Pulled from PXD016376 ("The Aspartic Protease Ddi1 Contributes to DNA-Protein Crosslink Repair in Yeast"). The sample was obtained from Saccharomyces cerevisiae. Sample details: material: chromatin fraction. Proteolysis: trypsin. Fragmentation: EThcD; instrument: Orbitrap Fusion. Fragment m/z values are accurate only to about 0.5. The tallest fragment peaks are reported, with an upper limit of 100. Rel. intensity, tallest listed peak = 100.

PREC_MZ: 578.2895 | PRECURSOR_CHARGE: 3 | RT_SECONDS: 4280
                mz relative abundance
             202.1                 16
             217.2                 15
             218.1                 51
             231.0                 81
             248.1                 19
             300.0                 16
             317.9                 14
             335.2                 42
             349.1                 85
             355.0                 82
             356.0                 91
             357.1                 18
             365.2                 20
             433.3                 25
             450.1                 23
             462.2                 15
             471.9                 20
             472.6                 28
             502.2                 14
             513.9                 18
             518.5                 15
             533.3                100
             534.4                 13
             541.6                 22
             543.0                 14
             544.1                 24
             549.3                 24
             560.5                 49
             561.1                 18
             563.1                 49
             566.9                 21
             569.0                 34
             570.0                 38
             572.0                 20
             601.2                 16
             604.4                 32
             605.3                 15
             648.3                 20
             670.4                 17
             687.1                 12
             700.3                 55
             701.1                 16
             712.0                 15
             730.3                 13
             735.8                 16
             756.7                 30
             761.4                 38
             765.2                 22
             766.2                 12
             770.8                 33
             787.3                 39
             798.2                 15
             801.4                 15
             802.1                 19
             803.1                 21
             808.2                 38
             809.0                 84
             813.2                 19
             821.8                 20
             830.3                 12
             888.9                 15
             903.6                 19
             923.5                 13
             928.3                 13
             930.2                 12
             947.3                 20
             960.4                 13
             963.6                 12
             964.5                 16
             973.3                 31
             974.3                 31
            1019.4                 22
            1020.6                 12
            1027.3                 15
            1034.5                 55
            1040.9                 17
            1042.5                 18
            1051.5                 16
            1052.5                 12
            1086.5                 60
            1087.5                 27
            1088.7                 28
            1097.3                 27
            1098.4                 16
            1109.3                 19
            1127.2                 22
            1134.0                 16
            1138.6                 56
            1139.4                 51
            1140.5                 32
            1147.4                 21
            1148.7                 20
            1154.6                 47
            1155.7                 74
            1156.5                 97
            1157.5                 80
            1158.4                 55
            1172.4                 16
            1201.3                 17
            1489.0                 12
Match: TESDLHSWLDAIFAK (prob. 99%)
Precursor error: -0.1 ppm
Explained intensity: 29%
Backbone bonds with an ion: 12 of 14
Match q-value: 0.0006
From protein: Serine/threonine-protein kinase CLA4 (CLA4, P48562)
Organism: Saccharomyces cerevisiae
Measured neutral mass: 1731.847 Da
Order not fixed by the main ion series: T1-E2, A14-K15
Peaks accounted for: 202.1 [z2] | 218.1 [y2] | 231.0 [b2] | 248.1 [c2] | 300.0 [b3-18] | 335.2 [c3] | 349.1 [z3] | 365.2 [y3] | 450.1 [c4] | 462.2 [z4] | 533.3 [z5] | 549.3 [y5] | 563.1 [c5] | 601.2 [c10^2] | 648.3 [z6] | 700.3 [c6 or z12^2] | 761.4 [z7] | 787.3 [c7] | 973.3 [c8] | 1034.5 [z9] | 1086.5 [c9]